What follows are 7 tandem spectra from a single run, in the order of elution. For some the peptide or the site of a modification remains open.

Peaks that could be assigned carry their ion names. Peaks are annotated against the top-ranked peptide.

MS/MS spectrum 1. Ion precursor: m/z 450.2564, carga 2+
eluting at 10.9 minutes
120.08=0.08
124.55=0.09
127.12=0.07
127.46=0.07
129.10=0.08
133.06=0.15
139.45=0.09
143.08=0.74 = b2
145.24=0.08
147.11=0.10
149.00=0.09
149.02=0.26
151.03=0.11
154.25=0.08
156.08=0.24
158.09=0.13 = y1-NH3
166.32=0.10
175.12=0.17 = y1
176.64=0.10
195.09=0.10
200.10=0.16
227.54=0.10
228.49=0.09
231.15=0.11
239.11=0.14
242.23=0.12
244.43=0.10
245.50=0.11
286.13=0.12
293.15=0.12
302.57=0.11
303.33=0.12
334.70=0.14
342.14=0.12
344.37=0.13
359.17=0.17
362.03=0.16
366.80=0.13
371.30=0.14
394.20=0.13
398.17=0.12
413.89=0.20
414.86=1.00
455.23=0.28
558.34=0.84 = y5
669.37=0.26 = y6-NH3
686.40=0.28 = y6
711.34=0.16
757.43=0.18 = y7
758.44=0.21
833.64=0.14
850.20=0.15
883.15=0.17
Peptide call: AAAQAQALR (prob. 85%)

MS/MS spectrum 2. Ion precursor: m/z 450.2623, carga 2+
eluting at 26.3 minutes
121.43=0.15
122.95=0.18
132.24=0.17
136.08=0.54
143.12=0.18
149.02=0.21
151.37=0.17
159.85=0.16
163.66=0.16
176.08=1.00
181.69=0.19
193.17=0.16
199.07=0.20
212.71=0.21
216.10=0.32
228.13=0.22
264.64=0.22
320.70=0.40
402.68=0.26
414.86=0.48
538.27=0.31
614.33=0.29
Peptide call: unassigned

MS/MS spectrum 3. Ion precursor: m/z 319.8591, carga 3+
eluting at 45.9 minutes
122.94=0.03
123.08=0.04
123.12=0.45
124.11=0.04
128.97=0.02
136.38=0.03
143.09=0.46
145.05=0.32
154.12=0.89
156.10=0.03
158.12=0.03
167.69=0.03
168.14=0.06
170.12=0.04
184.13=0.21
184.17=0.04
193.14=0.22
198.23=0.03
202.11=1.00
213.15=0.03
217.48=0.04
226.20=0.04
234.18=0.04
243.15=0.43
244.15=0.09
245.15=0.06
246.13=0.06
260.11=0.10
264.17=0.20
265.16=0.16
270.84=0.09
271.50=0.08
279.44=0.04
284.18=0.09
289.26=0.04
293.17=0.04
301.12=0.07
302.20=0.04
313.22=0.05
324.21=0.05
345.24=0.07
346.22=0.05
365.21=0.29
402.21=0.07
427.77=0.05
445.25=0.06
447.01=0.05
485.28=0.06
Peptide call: unknown

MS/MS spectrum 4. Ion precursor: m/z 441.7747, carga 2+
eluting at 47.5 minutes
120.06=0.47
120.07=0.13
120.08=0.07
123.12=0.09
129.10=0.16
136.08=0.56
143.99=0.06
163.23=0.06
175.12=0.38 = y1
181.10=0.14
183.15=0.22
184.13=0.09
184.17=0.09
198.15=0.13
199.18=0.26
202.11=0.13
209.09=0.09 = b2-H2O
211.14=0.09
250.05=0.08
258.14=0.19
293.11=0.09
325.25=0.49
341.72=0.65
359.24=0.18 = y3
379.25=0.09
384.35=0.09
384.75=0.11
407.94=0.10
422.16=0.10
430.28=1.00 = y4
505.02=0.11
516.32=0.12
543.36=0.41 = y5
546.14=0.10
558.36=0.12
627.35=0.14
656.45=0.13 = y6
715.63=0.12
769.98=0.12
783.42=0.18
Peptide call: EPIIAAIR (prob. 95%)

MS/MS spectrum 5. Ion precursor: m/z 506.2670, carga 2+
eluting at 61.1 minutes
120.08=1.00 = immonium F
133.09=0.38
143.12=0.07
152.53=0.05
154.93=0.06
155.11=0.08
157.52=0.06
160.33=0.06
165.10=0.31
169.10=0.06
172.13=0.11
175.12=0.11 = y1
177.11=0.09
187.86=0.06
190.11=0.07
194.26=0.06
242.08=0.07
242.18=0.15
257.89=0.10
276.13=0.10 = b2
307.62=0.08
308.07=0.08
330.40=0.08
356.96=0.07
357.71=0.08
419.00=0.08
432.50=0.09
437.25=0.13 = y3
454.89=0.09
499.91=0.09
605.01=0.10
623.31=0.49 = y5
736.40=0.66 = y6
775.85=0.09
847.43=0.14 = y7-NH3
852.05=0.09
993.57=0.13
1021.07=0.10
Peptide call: FQLADYVR (prob. 65%)

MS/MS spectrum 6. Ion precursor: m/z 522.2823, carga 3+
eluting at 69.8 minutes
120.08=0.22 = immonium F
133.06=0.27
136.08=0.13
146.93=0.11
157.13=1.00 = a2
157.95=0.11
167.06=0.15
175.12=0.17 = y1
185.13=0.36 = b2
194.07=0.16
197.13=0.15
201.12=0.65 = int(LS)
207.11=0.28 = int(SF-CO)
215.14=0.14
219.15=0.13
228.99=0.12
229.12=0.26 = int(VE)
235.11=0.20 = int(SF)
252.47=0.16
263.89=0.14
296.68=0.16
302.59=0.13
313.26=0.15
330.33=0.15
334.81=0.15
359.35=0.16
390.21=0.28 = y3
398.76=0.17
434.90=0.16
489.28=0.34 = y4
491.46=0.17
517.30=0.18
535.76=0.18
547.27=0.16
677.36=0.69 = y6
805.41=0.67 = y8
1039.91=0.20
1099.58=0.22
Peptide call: ALSFVEIGASTVQSR (prob. 90%)

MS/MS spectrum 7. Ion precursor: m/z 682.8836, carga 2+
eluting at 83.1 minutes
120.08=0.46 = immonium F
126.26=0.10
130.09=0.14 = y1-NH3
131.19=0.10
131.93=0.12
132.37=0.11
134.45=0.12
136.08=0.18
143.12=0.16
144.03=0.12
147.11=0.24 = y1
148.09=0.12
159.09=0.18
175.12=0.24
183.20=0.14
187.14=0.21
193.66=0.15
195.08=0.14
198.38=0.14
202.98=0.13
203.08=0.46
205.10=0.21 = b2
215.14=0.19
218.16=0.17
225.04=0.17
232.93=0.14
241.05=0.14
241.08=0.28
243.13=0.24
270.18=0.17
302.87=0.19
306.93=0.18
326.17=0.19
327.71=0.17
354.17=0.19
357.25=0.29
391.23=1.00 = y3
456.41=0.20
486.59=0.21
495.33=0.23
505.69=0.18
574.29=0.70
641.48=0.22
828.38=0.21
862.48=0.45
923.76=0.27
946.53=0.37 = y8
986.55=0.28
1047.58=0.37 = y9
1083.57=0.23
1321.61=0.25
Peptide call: FGITLTNNLPFK (prob. 80%)

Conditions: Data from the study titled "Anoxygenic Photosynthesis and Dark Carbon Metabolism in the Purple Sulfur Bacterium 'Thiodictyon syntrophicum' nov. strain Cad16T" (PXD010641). The sample derives from Candidatus Thiodictyon syntrophicum str. Cad16. Sample details: strain: Cad16T; genome: GCA_002813775.1; material: cells from in situ dialysis bag culture; medium: autotrophic Pfennig's medium II; setting: Lake Cadagno chemocline, in situ. enzyme=trypsin. Note that the data were acquired on Q Exactive with HCD fragmentation.